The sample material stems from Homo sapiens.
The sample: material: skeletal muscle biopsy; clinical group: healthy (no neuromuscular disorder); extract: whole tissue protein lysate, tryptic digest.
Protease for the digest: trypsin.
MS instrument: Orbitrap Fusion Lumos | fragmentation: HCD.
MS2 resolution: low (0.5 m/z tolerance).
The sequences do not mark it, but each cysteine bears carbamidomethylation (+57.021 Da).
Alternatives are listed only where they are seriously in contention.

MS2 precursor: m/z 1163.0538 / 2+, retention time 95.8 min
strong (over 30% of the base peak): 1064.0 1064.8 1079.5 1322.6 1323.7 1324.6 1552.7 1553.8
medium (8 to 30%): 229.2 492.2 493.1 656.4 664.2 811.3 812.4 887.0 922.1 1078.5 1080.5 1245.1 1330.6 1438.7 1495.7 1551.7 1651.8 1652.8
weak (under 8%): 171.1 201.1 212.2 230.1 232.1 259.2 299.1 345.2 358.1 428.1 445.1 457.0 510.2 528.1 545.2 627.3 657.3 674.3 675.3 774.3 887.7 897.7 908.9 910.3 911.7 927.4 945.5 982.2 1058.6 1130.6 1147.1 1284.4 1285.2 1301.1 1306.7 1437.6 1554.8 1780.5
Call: not identified